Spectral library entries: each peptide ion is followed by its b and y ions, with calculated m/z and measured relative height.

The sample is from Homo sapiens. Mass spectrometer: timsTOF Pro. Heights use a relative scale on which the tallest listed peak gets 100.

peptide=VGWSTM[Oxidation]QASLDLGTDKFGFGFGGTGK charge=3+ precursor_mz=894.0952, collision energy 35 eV
343.1765 65 b3+
362.2034 42 y4+
419.2249 52 y5+
430.2085 40 b4+
531.2562 31 b5+
551.7877 48 y11++
566.2933 63 y6+
609.3011 46 y12++
623.3148 31 y7+
678.2916 54 b6+
688.3357 34 y14++
744.8777 7 y15++
770.3832 29 y8+
802.3912 34 y16++
806.3502 28 b7+
827.4046 16 y9+
853.9064 15 b16++
858.9332 41 y17++
877.3873 19 b8+
902.4492 54 y18++
937.9678 31 y19++
955.9513 8 b18++
964.4193 25 b9+
974.4730 7 y10+
1001.9971 41 y20++
1075.5148 42 y21++
1077.5034 16 b10+
1102.5680 7 y11+
1126.0386 59 y22++
1131.5304 30 b21++
1169.5547 100 y23++
1192.5303 16 b11+
1291.1050 42 y25++
1375.6641 37 y14+
1488.7482 30 y15+

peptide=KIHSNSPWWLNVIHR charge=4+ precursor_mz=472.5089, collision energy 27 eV
312.1779 18 y2+
379.2452 41 b3+
382.7061 100 b7++
425.2619 72 y3+
469.2720 57 y7++
475.7458 62 b8++
524.3303 47 y4+
562.3116 49 y8++
580.3202 42 b5+
638.3733 41 y5+
751.4573 55 y6+
764.4050 54 b7+
950.4843 37 b8+

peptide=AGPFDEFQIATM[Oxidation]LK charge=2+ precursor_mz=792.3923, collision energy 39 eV
226.1186 48 b3+
373.1870 36 b4+
407.2323 60 y3+
488.2140 60 b5+
508.2799 44 y4+
579.3171 100 y5+
617.2566 80 b6+
692.4011 74 y6+
764.3250 32 b7+
820.4597 55 y7+
892.3835 37 b8+
967.5281 42 y8+
1005.4677 31 b9+
1096.5707 55 y9+
1211.5977 27 y10+
1324.5878 41 b12+
1358.6660 37 y11+